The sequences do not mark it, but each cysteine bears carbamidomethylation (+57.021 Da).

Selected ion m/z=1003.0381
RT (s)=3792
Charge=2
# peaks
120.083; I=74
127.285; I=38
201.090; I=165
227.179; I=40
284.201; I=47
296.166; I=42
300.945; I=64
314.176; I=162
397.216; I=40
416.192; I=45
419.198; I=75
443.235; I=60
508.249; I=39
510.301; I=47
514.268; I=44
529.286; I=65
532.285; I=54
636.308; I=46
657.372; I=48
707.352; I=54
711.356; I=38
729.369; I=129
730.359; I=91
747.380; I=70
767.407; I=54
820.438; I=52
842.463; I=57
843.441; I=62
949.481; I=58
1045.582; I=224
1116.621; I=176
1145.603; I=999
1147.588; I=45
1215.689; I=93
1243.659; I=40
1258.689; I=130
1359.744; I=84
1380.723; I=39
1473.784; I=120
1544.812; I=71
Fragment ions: 508.25: y4, 636.31: y5 +Q, 707.35: y6 +A, 820.44: y7 +L, 949.48: y8 +E, 1145.60: y10 +PV, 1258.69: y11 +I, 1359.74: y12 +T, 1473.78: y13 +N, 1544.81: y14 +A, 201.09: b2 +EA, 314.18: b3 +I, 532.29: b5 +FA, 747.38: b7 +NT, 296.17: b3-18, 443.24: b4-18, 514.27: b5-18, 729.37: b7-18, 730.36: b7-17, 842.46: b8-18, 843.44: b8-17, 510.30: int PVELA, 120.08: imm F
Putative peptide: EAIFANTIPVELAQEMTK (99%)
Elemental formula: C89H145N21O29S
Calculated mass: 2004.0238 Da
Mass error: +18.9 ppm
Bond coverage: 12 of 17
From protein: Cof-type HAD-IIB family hydrolase (BTBSAS_40133, A0A291KEW8)
Location: 80-97
Precursor neutral mass: 2004.062 Da
Order not fixed by the main ion series: E1-A2, P9-V10, E15-K18

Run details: Peptides were produced with trypsin as the protease. Mass spectrometer: Q Exactive HF-X. Fragmentation method: HCD.